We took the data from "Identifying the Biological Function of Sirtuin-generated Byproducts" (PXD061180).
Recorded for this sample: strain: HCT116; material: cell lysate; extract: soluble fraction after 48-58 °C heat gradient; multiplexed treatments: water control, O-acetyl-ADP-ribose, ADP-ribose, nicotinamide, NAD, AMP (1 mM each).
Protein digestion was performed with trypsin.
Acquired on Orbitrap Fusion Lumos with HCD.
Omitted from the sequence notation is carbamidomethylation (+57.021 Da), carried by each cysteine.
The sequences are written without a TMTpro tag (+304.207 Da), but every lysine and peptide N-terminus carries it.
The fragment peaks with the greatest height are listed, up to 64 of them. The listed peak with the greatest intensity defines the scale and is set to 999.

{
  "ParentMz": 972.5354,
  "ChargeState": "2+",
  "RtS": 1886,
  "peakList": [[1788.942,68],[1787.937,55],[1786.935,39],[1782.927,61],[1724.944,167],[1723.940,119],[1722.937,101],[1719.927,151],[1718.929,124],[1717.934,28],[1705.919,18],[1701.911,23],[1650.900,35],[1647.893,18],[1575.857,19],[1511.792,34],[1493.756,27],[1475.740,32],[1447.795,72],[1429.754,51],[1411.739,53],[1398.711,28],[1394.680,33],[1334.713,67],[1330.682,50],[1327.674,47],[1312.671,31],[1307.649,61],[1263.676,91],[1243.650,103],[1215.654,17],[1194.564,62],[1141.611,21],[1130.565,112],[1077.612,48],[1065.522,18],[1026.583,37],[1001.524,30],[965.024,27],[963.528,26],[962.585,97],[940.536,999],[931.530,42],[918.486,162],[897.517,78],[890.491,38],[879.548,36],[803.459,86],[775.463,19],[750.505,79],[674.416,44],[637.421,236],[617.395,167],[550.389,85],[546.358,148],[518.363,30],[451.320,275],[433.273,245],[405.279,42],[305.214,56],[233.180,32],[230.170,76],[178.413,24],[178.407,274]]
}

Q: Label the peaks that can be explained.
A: 451.320 (y(1)), 550.389 (y(2)), 637.421 (y(3)), 750.505 (y(4)), 879.548 (y(5)), 1026.583 (y(6)), 1141.611 (y(7)), 1327.674 (y(9)), 1398.711 (y(10)), 1511.792 (y(11)), 433.273 (b(1)), 546.358 (b(2)), 617.395 (b(3)), 674.416 (b(4)), 803.459 (b(5)), 918.486 (b(6)), 1065.522 (b(7)), 1194.564 (b(8)), 1307.649 (b(9)), 1394.680 (b(10)), 1493.756 (b(11)), 962.585 (y(6)-64), 1077.612 (y(7)-64), 1263.676 (y(9)-64), 1334.713 (y(10)-64), 1447.795 (y(11)-64), 1001.524 (b(7)-64), 1130.565 (b(8)-64), 1243.650 (b(9)-64), 1330.682 (b(10)-64), 1429.754 (b(11)-64), 1475.740 (b(11)-18), 405.279 (a(1)), 518.363 (a(2)), 775.463 (a(5)), 890.491 (a(6)), 940.536 (precursor-64^2), 963.528 (precursor-18^2), 305.214 (cleaved tag)

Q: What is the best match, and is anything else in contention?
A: QLAGEDM[Oxidation]EISVK
Estimated confidence: 0.99